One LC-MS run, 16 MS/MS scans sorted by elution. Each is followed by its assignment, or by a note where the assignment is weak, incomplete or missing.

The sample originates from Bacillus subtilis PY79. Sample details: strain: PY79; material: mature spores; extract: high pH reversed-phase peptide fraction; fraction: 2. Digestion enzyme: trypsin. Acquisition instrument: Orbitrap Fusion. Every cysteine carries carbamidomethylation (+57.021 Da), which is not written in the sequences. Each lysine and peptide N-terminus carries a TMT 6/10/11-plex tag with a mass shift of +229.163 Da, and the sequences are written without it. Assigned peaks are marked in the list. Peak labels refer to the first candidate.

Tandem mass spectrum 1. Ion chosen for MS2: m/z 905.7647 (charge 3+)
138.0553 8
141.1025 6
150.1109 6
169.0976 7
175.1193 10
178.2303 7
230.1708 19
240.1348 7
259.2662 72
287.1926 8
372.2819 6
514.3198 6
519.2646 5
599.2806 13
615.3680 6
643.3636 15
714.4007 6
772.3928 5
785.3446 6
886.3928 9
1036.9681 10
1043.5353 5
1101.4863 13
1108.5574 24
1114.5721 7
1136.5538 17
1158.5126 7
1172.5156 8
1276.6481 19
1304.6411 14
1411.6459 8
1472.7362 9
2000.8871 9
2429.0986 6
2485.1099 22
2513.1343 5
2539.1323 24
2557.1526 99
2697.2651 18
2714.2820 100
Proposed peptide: unassigned
Neutral mass: 2714.272 Da

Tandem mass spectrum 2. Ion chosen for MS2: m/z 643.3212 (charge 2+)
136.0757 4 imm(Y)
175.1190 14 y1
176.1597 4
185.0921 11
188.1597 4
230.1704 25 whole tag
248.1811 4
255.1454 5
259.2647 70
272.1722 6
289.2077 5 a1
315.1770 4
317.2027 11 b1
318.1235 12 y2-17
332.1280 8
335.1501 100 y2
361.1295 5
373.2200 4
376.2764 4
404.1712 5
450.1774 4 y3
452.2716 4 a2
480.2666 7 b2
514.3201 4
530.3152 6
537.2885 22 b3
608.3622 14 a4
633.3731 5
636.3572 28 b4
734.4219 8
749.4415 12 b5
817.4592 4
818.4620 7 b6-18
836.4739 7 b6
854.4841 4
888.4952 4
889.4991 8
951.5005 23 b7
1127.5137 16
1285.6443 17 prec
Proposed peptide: SYGVLSN[Deamidated]CR 0.99
Precursor mass error: -4.4 ppm | Explained intensity: 62% | Protein: Protein-arginine kinase (mcsB, P37570) | Neutral mass: 1284.628 Da

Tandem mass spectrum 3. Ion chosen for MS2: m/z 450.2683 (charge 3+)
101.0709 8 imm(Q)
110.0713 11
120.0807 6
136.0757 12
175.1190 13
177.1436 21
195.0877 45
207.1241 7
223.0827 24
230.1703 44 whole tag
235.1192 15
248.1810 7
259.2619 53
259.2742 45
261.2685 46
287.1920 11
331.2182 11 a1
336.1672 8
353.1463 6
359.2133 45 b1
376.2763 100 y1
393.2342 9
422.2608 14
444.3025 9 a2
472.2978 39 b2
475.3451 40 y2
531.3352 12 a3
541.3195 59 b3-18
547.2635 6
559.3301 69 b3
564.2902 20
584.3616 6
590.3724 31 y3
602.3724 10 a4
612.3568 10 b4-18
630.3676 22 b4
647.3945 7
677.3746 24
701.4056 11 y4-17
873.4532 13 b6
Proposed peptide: ELSAQDVK picked at isotope +1 0.99
Explained intensity: 56% | Protein: Tyrosine--tRNA ligase 1 (tyrS1, P22326) | Neutral mass: 1347.783 Da (M+1 peak)

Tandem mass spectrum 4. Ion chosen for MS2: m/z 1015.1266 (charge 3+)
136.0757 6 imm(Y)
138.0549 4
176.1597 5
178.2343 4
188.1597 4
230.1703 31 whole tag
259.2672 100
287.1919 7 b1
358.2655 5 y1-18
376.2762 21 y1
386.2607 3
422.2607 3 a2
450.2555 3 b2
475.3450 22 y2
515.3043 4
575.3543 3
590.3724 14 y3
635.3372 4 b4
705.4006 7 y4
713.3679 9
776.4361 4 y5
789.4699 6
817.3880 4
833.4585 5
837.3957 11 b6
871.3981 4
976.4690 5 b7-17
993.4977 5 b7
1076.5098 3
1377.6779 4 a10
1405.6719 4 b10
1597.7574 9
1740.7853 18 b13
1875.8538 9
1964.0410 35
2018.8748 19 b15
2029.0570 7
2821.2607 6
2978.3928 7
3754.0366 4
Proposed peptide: GYGQSDRPWEGYDYDTM[Oxidation]ADDVK picked at isotope +1 0.35; alternatively something unlisted 0.65
Neutral mass: 3042.358 Da (M+1 peak)

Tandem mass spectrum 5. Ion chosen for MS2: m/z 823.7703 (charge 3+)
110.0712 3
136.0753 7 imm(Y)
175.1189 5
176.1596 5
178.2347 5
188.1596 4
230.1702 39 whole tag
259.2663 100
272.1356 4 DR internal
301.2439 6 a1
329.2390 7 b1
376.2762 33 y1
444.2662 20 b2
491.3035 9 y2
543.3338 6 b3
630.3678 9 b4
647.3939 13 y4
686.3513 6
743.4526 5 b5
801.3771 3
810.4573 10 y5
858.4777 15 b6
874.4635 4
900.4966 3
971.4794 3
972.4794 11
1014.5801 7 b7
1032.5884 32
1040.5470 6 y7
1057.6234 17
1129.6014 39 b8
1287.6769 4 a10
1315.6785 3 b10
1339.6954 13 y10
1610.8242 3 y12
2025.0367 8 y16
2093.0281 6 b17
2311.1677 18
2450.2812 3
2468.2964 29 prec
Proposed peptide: VDVSIDRN[Deamidated]GEITEYGVDK picked at isotope +1 0.90
Explained intensity: 58% | Protein: Stage V sporulation protein AE (spoVAEA, P40870) | Neutral mass: 2468.289 Da (M+1 peak)

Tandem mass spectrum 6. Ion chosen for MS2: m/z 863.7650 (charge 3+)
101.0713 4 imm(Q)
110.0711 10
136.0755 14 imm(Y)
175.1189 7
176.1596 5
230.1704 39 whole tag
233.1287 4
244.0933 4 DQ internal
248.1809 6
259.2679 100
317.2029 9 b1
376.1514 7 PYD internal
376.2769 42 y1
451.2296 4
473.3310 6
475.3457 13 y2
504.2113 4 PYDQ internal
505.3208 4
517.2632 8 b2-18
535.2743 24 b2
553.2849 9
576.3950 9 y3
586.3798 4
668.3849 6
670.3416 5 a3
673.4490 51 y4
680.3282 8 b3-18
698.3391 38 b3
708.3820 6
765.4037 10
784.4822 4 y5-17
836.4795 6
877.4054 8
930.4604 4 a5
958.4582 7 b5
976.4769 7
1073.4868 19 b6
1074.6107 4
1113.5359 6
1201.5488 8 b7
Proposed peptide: SW[Dioxidation]YPYDQLDEETQPTVK 0.90
Precursor mass error: +1.7 ppm | Explained intensity: 60% | Protein: DNA-directed RNA polymerase subunit delta (rpoE, P12464) | Neutral mass: 2588.273 Da

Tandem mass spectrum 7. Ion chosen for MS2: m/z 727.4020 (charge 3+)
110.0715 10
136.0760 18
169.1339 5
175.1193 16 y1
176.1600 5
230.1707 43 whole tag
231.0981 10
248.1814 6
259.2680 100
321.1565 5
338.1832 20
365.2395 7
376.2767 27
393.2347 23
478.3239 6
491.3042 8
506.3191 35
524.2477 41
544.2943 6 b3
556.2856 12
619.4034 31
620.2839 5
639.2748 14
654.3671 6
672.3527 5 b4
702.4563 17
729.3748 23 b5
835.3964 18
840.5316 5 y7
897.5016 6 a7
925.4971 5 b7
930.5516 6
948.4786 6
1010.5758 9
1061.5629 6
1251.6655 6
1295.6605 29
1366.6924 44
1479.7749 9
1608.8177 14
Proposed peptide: QADQGPVEGEVILTPIQR picked at isotope +1 0.85; alternatively something unlisted 0.15
Explained intensity: 16% | Neutral mass: 2179.184 Da (M+1 peak)

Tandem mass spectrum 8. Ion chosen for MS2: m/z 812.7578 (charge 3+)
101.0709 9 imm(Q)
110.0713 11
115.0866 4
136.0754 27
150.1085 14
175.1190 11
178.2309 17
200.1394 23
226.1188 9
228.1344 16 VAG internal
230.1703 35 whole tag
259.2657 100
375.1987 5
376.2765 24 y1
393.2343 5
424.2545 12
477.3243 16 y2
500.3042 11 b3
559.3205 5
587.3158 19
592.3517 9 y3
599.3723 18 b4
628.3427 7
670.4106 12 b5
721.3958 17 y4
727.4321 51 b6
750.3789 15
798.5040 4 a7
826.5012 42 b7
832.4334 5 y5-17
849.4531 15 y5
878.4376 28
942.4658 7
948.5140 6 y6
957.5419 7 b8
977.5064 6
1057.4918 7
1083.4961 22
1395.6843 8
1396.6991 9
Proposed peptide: AQAVAGVMGGAESEVQEDTK picked at isotope +1 0.99
Explained intensity: 44% | Protein: Phenylalanine--tRNA ligase beta subunit (pheT, P17922) | Neutral mass: 2435.252 Da (M+1 peak)

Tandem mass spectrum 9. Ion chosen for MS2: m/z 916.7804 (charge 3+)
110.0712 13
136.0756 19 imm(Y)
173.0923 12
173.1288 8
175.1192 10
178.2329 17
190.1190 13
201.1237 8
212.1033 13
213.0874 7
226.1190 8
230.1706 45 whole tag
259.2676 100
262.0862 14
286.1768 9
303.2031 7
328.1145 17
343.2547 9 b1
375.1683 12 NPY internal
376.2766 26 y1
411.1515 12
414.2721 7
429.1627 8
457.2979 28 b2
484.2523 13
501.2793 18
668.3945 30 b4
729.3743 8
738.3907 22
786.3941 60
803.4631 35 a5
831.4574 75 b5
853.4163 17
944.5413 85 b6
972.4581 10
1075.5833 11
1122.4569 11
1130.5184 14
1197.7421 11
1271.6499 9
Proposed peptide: LNNPYLICDMEQ[Deamidated]YEN[Deamidated]LMK 0.40; alternatively LNNPYLICDMEQYEN[Deamidated]LMK picked at isotope +1 0.15; alternatively something unlisted 0.45
Deamidation and a 13C precursor both add about 1 Da.
Neutral mass: 2747.319 Da

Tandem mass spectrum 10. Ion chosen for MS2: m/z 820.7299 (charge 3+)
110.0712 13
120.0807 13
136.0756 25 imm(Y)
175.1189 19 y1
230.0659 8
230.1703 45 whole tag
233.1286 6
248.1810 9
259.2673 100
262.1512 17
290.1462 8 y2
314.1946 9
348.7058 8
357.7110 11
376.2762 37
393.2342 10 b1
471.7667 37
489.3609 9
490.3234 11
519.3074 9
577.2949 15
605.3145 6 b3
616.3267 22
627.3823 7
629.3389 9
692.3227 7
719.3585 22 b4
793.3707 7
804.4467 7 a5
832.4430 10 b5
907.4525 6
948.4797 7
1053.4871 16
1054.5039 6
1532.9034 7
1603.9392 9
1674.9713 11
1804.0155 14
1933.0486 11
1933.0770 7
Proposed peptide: YPDNIYPNM[Oxidation]ETLEELTDR picked at isotope +2 0.80; alternatively something unlisted 0.20
Neutral mass: 2459.168 Da (M+2 peak)

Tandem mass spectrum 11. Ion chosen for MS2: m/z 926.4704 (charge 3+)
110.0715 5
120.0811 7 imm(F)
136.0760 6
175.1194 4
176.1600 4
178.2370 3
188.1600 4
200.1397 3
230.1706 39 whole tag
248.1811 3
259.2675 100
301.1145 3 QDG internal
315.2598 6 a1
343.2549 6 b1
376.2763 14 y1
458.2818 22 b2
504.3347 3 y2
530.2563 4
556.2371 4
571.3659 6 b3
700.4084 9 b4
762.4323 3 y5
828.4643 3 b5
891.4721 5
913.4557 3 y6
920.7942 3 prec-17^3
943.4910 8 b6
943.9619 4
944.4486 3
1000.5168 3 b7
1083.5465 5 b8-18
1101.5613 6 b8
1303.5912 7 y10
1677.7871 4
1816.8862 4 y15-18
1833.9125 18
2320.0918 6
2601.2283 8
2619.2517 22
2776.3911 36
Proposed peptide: IDIEQDGTIFISSTDESGNQK plus a sodium ion in place of a proton (+21.982 Da), site not determined 0.90
Protein: Polyribonucleotide nucleotidyltransferase (pnp, P50849) | Neutral mass: 2776.389 Da

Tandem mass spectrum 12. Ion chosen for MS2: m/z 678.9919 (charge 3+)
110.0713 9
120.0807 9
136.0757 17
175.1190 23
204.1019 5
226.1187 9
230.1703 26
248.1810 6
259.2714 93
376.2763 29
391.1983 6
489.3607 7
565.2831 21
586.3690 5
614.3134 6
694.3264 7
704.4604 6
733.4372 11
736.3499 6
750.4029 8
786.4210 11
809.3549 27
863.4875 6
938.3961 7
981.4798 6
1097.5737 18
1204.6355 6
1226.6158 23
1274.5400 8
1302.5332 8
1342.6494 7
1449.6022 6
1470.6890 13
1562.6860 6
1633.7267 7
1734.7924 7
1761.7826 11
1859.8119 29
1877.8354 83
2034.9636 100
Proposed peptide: unidentified
Neutral mass: 2033.954 Da

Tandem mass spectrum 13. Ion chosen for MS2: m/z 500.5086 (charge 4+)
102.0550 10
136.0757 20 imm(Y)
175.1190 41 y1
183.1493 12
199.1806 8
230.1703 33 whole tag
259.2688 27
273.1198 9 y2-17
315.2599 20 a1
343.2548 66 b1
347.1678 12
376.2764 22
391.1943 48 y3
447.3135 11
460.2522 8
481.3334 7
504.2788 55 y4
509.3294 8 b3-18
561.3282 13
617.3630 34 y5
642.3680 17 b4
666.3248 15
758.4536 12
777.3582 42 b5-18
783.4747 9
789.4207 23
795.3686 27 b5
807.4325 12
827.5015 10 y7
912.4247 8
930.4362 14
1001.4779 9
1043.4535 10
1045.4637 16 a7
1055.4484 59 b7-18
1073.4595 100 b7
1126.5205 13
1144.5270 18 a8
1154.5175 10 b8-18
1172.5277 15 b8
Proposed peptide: LPSDEYDVPLLITDR with an aluminium ion in place of three protons (+23.958 Da) (unlocalised) 0.90
Protein: Laccase (cotA, P07788) | Neutral mass: 1998.005 Da

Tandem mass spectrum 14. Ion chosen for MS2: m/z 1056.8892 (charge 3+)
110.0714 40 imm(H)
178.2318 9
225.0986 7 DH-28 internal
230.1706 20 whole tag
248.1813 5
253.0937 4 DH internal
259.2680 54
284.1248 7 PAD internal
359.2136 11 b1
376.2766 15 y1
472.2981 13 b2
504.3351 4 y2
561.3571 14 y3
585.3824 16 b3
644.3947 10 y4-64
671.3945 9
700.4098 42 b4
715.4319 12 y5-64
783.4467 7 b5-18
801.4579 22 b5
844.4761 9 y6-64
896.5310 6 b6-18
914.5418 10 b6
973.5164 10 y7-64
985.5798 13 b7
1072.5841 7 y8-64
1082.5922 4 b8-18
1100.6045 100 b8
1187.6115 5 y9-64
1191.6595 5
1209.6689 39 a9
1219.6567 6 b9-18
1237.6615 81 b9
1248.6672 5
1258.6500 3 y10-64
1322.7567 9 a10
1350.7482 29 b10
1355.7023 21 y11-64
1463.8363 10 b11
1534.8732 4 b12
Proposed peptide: ELLN[Deamidated]TLADHLLANTPADVEEAM[Oxidation]GQK 0.98
Precursor mass error: +1.0 ppm | Explained intensity: 88% | Protein: Elongation factor Ts (tsf, P80700) | Neutral mass: 3167.646 Da

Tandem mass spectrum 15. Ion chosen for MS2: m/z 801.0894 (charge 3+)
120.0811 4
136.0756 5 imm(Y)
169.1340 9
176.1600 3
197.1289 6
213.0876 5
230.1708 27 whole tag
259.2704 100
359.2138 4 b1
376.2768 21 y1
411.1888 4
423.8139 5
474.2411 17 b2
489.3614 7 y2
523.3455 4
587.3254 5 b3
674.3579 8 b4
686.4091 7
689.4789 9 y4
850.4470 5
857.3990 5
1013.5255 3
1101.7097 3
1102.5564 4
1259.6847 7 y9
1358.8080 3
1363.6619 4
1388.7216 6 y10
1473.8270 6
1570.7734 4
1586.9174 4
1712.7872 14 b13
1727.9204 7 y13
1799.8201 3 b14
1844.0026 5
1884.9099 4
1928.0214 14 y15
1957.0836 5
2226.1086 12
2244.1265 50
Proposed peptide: EDLSPLEEAQAYDSLLK plus a sodium ion in place of a proton (+21.982 Da), site not determined 0.90
Protein: Stage 0 sporulation protein J (spo0J, P26497) | Neutral mass: 2400.246 Da

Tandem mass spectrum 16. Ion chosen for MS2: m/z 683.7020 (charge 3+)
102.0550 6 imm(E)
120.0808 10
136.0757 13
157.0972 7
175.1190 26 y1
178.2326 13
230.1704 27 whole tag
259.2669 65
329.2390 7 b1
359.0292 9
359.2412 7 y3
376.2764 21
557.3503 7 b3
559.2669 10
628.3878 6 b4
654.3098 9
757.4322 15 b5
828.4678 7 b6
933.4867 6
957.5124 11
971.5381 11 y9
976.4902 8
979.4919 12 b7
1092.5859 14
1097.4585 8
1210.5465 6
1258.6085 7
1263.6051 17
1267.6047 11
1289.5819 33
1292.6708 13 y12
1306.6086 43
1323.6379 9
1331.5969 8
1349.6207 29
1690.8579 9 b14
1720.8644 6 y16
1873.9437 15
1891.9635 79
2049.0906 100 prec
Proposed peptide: VVEAEAEVPLAMAEALR with a sodium ion in place of a proton (+21.982 Da) (unlocalised) 0.90
Protein: Flotillin-like protein FloA (floA, P54466) | Neutral mass: 2048.084 Da